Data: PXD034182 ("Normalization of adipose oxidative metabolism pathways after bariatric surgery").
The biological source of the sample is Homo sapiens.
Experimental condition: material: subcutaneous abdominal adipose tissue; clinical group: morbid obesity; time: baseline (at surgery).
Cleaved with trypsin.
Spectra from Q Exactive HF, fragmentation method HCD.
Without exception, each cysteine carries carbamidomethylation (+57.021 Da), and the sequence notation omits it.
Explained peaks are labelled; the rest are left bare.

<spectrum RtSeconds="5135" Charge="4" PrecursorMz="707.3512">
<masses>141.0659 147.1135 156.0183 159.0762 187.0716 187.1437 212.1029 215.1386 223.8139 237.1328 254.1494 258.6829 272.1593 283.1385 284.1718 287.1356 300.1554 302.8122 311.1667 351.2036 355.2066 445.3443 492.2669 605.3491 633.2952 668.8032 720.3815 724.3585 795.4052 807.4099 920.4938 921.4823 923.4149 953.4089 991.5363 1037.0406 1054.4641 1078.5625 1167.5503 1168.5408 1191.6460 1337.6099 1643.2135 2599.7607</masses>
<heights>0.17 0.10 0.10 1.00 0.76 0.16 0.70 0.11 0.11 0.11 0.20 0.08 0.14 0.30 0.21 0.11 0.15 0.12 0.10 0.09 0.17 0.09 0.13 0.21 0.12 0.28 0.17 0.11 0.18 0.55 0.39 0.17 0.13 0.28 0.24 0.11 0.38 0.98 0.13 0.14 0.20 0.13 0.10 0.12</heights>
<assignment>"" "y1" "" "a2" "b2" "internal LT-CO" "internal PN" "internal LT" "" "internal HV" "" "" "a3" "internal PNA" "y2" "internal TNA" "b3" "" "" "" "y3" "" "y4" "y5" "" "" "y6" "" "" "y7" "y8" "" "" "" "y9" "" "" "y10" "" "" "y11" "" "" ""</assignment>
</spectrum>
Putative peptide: DALTNAVAHVDDMPNALSALSDLHAHK
Chance of being right: 99%
Formula: C120H192N36O41S
Share of listed intensity explained: 67%
From protein: Hemoglobin subunit alpha (HBA1, P69905)
Protein positions: 65-91
Neutral mass: 2825.376 Da
Order not shown by the fragments: D1-A2, T4-A16